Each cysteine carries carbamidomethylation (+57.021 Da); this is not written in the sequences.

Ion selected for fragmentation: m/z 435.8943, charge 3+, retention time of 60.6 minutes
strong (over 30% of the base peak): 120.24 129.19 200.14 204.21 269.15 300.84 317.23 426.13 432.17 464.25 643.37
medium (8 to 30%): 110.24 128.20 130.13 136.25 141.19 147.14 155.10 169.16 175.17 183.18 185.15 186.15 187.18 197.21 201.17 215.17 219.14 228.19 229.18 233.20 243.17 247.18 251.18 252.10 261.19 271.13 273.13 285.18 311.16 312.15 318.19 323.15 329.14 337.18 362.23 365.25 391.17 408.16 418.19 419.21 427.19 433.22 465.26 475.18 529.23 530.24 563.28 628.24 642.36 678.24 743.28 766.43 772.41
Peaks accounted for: 147.14 y1 +K, 204.21 y2 +G, 317.23 y3 +I, 464.25 y4 +F, 563.28 y5 +V, 269.15 b2 +MH, 432.17 b3 +Y, 529.23 b4 +P, 628.24 b5 +V, 743.28 b6 +D, 129.19 y1-H2O, 186.15 y2-H2O, 120.24 imm F, 433.22 b3 isotope, 465.26 y4 isotope
Top hit: MHYPVDVFIGK, probability 0.99
Chemical formula: C62H92N14O15S
Precursor mass error: +1.8 ppm
Backbone bonds with an ion: 9 of 10
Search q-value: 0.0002
Neutral mass: 1304.661 Da

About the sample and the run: Organism of origin: Salmonella phage SPN3US. Enzymatic digestion was performed using trypsin. Instrument for these spectra: Orbitrap Fusion Lumos. Low-resolution MS/MS; allow 0.5 m/z on fragment masses.